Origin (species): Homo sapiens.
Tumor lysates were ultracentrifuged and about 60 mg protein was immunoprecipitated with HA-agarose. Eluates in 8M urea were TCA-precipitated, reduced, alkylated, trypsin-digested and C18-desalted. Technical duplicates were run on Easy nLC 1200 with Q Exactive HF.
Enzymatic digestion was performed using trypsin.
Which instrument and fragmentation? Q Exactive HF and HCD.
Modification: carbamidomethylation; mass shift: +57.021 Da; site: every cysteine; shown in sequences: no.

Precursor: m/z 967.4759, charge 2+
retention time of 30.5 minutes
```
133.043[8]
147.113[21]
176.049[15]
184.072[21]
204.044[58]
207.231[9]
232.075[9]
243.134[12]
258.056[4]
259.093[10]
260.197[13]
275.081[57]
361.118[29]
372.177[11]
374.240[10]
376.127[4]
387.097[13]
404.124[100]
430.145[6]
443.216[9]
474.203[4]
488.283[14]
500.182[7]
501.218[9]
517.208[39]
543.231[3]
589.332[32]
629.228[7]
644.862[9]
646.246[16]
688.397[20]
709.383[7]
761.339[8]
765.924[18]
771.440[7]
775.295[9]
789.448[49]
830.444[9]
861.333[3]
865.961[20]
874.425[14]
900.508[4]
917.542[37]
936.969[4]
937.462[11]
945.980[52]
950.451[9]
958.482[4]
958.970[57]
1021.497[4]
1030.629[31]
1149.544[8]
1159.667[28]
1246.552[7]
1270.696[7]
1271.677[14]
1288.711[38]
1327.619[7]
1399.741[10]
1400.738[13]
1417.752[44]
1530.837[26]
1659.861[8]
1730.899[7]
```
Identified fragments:
147.113  y1
260.197  y2
374.240  y3
488.283  y4
589.332  y5
688.397  y6
789.448  y7
917.542  y8
1030.629  y9
1159.667  y10
1288.711  y11
644.862  y11++
1417.752  y12
709.383  y12++
1530.837  y13
765.924  y13++
830.444  y14++
865.961  y15++
204.044  b1
275.081  b2
404.124  b3
517.208  b4
646.246  b5
775.295  b6
1246.552  b10
771.440  y7-H2O
900.508  y8-NH3
1270.696  y11-H2O
1271.677  y11-NH3
1399.741  y12-H2O
1400.738  y12-NH3
1327.619  b11-H2O
176.049  a1
376.127  a3
958.482  precursor-H2O++
958.970  precursor-NH3++
243.134  internal EL
259.093  internal EE
372.177  internal ELE
443.216  internal AELE
501.218  internal ELEE
133.043  immonium C(cam)
Call: (carb)-CAELEEELKTVTNNLK 0.90
Elemental formula: C80H136N22O31S
Share of listed intensity explained: 79%
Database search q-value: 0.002
From protein: Tropomyosin alpha-1 chain (TPM1, P09493)
Protein positions: 190-205
Protein's organism: Homo sapiens
Order not fixed by the main ion series: none